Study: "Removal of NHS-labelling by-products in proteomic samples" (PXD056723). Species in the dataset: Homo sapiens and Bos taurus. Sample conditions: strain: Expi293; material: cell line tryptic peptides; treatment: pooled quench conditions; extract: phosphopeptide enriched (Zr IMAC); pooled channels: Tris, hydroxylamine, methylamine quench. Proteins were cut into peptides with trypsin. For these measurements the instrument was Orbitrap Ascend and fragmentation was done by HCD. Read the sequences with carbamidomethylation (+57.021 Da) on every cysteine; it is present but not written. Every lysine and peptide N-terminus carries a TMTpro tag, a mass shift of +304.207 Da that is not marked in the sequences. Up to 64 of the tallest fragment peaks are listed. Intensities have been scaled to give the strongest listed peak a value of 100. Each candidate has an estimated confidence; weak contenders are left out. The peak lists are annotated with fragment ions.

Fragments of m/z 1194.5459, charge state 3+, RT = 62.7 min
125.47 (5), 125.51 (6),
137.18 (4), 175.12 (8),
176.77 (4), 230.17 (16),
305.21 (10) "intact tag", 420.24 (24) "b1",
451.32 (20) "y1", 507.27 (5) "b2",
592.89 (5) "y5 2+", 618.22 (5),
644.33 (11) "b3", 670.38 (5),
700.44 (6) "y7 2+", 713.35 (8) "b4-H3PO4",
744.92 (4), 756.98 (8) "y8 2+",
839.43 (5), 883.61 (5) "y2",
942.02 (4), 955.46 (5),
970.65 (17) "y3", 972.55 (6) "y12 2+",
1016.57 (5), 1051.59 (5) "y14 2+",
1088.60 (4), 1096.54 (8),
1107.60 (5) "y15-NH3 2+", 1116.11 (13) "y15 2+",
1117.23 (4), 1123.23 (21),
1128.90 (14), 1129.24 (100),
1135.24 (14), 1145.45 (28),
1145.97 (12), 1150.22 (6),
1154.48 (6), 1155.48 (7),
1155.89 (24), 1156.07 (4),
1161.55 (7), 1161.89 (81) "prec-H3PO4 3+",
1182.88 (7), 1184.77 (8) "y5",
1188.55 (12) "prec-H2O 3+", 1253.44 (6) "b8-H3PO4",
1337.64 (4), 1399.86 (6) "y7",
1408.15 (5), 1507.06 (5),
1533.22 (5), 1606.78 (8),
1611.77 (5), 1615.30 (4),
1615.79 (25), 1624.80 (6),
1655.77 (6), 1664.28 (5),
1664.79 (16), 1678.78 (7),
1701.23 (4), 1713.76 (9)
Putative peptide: DSHS[+79.9663]S[+79.9663]EEDEASSQTDLSQTISKK (confident, 98%)
PTMs: phosphorylation on S4 and phosphorylation on S5; Elemental formula: C123[13C]21H238N32[15N]6O62P2; Mass error: -13.4 ppm; Matched intensity: 36%; Source protein: Torsin-1A-interacting protein 1 (TOR1AIP1, Q5JTV8); Organism: Homo sapiens; Residues the ladder does not order: S4-D8, A10-S11, S12-D15, S17-Q18, T19-I20